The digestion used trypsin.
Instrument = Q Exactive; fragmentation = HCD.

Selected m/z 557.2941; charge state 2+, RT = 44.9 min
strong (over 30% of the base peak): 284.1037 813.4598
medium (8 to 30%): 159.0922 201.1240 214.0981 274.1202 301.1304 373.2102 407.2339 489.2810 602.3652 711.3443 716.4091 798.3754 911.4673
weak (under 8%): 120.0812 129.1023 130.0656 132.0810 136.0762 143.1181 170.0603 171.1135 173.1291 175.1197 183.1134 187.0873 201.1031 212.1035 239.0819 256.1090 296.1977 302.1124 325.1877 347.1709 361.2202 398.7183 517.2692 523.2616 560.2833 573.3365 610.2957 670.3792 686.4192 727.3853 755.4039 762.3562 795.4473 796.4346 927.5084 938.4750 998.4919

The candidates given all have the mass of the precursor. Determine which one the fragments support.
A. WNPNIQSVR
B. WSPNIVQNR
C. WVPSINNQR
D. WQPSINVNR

Which one? A, WNPNIQSVR. The matched b and y ions number 9 for A, 3 for B, 2 for C and 2 for D.

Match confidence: 0.99
Fragment matches: imm. W 159.0922 | y1 175.1197 | internal NP 212.1035 | b2-NH3 284.1037 | b2 301.1304 | internal PNI 325.1877 | y3 361.2202 | y7-NH3^2 398.7183 | y7^2 407.2339 | y4 489.2810 | y5 602.3652 | y6 716.4091 | y7-H2O 795.4473 | y7-NH3 796.4346 | y7 813.4598 | y8 927.5084
Apparently also in the isolation window: ISISTSGGSFR (2+), giving b2 201.1240 | y5 523.2616 | y6 610.2957 | y7 711.3443 | y8 798.3754 | y9 911.4673 | y10 998.4919